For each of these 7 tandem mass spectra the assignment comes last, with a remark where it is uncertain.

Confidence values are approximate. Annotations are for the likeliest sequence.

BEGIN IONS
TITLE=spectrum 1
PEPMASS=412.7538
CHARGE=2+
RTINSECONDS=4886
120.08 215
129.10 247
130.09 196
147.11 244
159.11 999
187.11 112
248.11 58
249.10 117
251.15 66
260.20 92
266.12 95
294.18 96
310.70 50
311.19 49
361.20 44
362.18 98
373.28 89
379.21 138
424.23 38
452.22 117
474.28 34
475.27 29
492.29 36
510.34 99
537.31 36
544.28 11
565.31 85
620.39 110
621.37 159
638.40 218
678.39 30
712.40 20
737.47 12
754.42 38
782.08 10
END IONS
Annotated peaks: 147.11 y1 +K | 260.20 y2 +L | 373.28 y3 +I | 510.34 y4 +H | 638.40 y5 +Q | 737.47 y6 +V | 187.11 b2 +SV | 452.22 b4 +QH | 565.31 b5 +I | 678.39 b6 +L | 129.10 y1-H2O | 130.09 y1-NH3 | 621.37 y5-NH3 | 311.19 y5-NH3^2+ | 159.11 a2 | 424.23 a4 | 537.31 a5 | 251.15 int(HI) | 266.12 int(QH) | 379.21 int(QHI) | 492.29 int(QHIL)
Proposed peptides:
  SVQHILK: 99%
Monoisotopic mass: 823.4916 Da
Residues whose order the peaks leave open: none

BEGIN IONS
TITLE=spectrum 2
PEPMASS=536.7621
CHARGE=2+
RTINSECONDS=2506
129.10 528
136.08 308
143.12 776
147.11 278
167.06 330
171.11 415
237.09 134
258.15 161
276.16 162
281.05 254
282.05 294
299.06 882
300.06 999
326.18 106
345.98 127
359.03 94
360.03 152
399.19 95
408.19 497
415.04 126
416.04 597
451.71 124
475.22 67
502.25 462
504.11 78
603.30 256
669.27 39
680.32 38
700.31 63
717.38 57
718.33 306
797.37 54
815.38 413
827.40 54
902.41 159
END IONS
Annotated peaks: 147.11 y1 +K | 276.16 y2 +E | 502.25 y4 +PE | 603.30 y5 +T | 718.33 y6 +D | 815.38 y7 +P | 408.19 y7^2+ | 902.41 y8 +S | 451.71 y8^2+ | 171.11 b2 +GL | 258.15 b3 +S | 797.37 b8 | 129.10 y1-H2O | 700.31 y6-H2O | 399.19 y7-H2O^2+ | 143.12 a2 | 669.27 int(PDTPEE)
Proposed peptides:
  GLSPDTPEEK: 99%
Monoisotopic mass: 1071.5084 Da
Residues whose order the peaks leave open: G1-L2, P7-E8

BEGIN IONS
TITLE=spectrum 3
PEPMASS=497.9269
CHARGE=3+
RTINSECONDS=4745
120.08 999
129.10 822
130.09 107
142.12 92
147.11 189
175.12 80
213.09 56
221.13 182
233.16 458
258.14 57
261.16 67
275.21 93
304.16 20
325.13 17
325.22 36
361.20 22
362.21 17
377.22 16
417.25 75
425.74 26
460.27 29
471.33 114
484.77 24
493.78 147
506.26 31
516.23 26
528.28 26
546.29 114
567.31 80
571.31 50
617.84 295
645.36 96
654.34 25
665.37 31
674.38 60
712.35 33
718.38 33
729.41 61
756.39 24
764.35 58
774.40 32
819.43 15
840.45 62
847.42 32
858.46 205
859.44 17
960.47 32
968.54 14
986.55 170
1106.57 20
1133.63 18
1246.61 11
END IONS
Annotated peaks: 175.12 y1 +R | 304.16 y2 +E | 417.25 y3 +L | 546.29 y4 +E | 645.36 y5 +V | 774.40 y6 +E | 571.31 b5 | 718.38 b6 +F | 847.42 b7 +E | 528.28 y4-H2O | 756.39 y6-H2O | 819.43 a7 | 120.08 imm(F)
Proposed peptides:
  KIAEEFEVELER: 98%
Monoisotopic mass: 1490.7617 Da
Residues whose order the peaks leave open: K1-E5

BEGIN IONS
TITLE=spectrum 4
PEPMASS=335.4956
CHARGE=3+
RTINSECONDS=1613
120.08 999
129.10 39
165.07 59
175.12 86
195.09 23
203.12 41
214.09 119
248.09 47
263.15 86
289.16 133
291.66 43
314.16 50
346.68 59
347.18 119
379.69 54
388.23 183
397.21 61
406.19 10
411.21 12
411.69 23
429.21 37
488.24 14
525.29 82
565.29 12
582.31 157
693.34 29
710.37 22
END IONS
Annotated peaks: 175.12 y1 +R | 289.16 y2 +N | 388.23 y3 +V | 525.29 y4 +H | 263.15 y4^2+ | 582.31 y5 +G | 291.66 y5^2+ | 710.37 y6 +Q | 429.21 y7^2+ +M[Oxidation] | 565.29 y5-NH3 | 693.34 y6-NH3 | 347.18 y6-NH3^2+ | 397.21 y7-CH4SO^2+ | 314.16 p-CH4SO^3+ | 195.09 int(GH) | 120.08 imm(F)
Proposed peptides:
  FM[Oxidation]QGHVNR: 99%
Monoisotopic mass: 1003.4658 Da
Residues whose order the peaks leave open: none

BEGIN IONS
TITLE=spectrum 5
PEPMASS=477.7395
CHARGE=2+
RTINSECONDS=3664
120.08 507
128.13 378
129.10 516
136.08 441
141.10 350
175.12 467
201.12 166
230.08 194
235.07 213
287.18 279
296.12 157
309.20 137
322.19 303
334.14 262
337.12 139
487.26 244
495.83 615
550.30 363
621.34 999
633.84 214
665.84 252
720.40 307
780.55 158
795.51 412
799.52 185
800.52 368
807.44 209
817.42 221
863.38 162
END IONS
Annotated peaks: 175.12 y1 +R | 322.19 y2 +F | 550.30 y4 +VE | 621.34 y5 +A | 720.40 y6 +V | 807.44 y7 +S | 235.07 b2 +M[Oxidation]S | 334.14 b3 +V | 120.08 imm(F)
Proposed peptides:
  M[Oxidation]SVAVEFR: 99%
Monoisotopic mass: 953.4641 Da
Residues whose order the peaks leave open: V5-E6

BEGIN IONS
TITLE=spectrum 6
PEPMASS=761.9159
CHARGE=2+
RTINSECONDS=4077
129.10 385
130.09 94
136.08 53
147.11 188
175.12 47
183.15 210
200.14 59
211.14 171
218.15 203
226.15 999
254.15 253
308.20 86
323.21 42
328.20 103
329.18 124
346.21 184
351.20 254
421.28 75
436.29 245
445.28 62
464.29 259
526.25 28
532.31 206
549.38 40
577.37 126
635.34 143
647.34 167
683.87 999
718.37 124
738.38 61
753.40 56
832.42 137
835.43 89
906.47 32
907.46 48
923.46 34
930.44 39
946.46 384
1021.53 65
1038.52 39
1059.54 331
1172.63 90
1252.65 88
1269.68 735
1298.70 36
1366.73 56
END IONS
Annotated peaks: 147.11 y1 +K | 218.15 y2 +A | 346.21 y3 +Q | 445.28 y4 +V | 532.31 y5 +S | 647.34 y6 +D | 718.37 y7 +A | 832.42 y8 +N | 946.46 y9 +N | 1059.54 y10 +L | 1172.63 y11 +L | 1269.68 y12 +P | 635.34 y12^2+ | 1366.73 y13 +P | 683.87 y13^2+ | 254.15 b2 +K[Formyl]P | 351.20 b3 +P | 464.29 b4 +L | 577.37 b5 +L | 130.09 y1-NH3 | 200.14 y2-H2O | 328.20 y3-H2O | 329.18 y3-NH3 | 1252.65 y12-NH3 | 129.10 a1 | 226.15 a2 | 323.21 a3 | 436.29 a4 | 549.38 a5 | 753.40 p-NH3^2+ | 183.15 int(PL-CO) | 211.14 int(PL) | 308.20 int(PPL) | 421.28 int(PPLL)
Proposed peptides:
  K[Formyl]PPLLNNADSVQAK: 70%
  [Formyl]-KPPLLNNADSVQAK: 15%
These differ only in where the modification sits.

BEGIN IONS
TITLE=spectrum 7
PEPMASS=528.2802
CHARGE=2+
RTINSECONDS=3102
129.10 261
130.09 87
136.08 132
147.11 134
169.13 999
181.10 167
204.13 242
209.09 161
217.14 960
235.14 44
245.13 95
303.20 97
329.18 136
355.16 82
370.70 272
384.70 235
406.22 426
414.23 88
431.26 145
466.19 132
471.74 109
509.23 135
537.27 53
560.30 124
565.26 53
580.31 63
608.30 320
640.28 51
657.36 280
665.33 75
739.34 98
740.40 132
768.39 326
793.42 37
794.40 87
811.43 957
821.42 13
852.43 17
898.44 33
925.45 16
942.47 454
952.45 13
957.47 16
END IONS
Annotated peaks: 147.11 y1 +K | 204.13 y2 +G | 303.20 y3 +V | 431.26 y4 +Q | 560.30 y5 +E | 657.36 y6 +P | 329.18 y6^2+ | 740.40 y7 +T[Dehydrated] | 370.70 y7^2+ | 811.43 y8 +A | 406.22 y8^2+ | 942.47 y9 +M | 471.74 y9^2+ | 245.13 b2 +IM | 852.43 b8 | 129.10 y1-H2O | 130.09 y1-NH3 | 414.23 y4-NH3 | 793.42 y8-H2O | 794.40 y8-NH3 | 925.45 y9-NH3 | 217.14 a2 | 181.10 int(T[Dehydrated]P) | 355.16 int(PEQ)
Proposed peptides:
  IMAT[Dehydrated]PEQVGK: 90%
Monoisotopic mass: 1054.5481 Da
Residues whose order the peaks leave open: none

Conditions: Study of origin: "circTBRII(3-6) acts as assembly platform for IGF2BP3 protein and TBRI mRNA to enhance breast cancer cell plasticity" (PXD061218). The analysed material came from Homo sapiens. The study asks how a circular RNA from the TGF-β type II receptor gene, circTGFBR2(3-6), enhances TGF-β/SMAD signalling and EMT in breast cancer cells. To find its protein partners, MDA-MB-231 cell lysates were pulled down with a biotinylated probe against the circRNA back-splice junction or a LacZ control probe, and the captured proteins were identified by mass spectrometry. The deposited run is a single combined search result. Sample conditions: strain: MDA-MB-231; material: cell lysate; extract: RNA pull-down with biotinylated antisense probe, on-bead tryptic digest. The protease used was trypsin. Instrument: Orbitrap Exploris 480 (fragmentation by HCD).